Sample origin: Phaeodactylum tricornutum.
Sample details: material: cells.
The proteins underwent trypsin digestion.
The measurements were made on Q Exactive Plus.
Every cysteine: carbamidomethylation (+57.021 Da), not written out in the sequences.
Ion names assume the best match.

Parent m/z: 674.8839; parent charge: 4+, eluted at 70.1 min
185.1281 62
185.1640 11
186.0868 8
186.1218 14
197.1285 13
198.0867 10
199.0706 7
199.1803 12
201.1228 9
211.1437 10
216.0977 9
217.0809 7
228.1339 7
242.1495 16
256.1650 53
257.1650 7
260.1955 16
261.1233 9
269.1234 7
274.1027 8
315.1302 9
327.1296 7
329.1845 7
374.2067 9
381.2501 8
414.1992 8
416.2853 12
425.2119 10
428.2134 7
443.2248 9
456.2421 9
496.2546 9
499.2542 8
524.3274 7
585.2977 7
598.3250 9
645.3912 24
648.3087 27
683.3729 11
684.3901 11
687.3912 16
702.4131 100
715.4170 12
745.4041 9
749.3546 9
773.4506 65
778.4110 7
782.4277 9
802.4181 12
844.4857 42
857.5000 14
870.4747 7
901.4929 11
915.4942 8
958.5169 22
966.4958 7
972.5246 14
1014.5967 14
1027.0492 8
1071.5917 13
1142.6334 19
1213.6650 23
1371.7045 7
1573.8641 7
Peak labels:
260.1955: y2
416.2853: y4
645.3912: y7
702.4131: y8
773.4506: y9
844.4857: y10
1014.5967: y12
1573.8641: y16
185.1281: b2
256.1650: b3
683.3729: b8
870.4747: b18^2
186.0868: int AGG
186.1218: int GK
228.1339: int AVG
242.1495: int ALG
261.1233: int PY
315.1302: int GADA
374.2067: int PYL
Proposed peptide: ALALGADAVGVGKPYLWGLAAGGTAGVIK
Assignment confidence: 0.90
Mods: none; Molecular formula: C125H202N32O34; Calculated mass: 2695.5061 Da; Bond coverage: 12 of 28; Precursor neutral mass: 2695.506 Da; Order not shown by the fragments: A1-L2, L4-A8, V9-K13, P14-W17, G23-A25, G26-V27, I28-K29
Likely co-fragmented peptide: GASEGAGLGNAFLSHIAAVDGIYHLVR [z=4] - b3 216.0977, y4 524.3274, y5 687.3912, y7 857.5000, y8 972.5246, y9 1071.5917, y10 1142.6334, y11 1213.6650